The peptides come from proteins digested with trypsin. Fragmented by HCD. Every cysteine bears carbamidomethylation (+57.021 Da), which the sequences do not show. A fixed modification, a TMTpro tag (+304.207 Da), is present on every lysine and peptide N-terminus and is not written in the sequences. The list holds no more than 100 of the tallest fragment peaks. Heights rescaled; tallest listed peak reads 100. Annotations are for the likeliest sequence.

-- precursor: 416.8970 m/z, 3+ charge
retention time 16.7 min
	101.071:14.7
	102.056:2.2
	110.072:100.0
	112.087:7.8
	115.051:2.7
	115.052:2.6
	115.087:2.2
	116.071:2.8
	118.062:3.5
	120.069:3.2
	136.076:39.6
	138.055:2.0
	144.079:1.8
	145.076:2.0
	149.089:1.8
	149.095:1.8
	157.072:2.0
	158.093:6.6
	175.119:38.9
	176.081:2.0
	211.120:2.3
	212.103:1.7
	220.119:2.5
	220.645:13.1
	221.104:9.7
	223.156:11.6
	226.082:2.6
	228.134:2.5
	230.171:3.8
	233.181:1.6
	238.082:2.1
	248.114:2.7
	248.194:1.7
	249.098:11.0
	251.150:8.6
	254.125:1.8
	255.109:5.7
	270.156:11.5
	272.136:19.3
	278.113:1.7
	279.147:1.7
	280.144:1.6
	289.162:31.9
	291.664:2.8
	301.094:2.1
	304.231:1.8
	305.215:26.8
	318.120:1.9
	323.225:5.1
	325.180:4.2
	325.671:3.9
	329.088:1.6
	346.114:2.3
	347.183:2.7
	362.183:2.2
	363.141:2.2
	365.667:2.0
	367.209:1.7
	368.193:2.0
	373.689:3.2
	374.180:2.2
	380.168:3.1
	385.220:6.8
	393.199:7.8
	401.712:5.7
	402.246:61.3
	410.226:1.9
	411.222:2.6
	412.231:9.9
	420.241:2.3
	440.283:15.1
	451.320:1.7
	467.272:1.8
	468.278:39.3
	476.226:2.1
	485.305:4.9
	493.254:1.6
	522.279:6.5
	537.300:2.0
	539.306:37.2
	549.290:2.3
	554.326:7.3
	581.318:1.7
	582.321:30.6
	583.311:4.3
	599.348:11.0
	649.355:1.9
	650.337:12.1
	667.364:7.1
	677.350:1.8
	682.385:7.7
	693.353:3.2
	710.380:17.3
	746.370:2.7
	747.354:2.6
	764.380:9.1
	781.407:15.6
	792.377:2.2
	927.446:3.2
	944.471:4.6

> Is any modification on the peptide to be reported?
No, nothing to report.

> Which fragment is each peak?
175.119 [y1 +R]; 289.162 [y2 +N]; 402.246 [y3 +I]; 539.306 [y4 +H]; 270.156 [y4^2]; 667.364 [y5 +Q]; 781.407 [y6 +N]; 468.278 [b1 +Y]; 582.321 [b2 +N]; 710.380 [b3 +Q]; 158.093 [y1-NH3]; 272.136 [y2-NH3]; 385.220 [y3-NH3]; 522.279 [y4-NH3]; 650.337 [y5-NH3]; 325.671 [y5-NH3^2]; 764.380 [y6-NH3]; 693.353 [b3-NH3]; 440.283 [a1]; 554.326 [a2]; 682.385 [a3]; 411.222 [prec-NH3^3]; 223.156 [internal HI-CO]; 228.134 [internal IN]; 251.150 [internal HI]; 380.168 [internal NQH]; 493.254 [internal NQHI]; 101.071 [Q immonium]; 110.072 [H immonium]; 112.087 [R-NH3 immonium]; 136.076 [Y immonium]; 305.215 [intact tag]

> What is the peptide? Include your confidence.
YNQHINR (confidence 0.99)

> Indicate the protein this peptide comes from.
Solute carrier family 25 member 32 (SLC25A32, Q9H2D1, Homo sapiens), residues 210 to 216.

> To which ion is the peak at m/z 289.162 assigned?
At m/z 289.162 the ion is y2, which denotes the last 2 residues (NR), charge 1+.

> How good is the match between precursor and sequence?
Calculation gives m/z 416.8971, hence an error of -0.3 ppm.

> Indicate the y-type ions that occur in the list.
y1, y2, y3, y4, y5 and y6.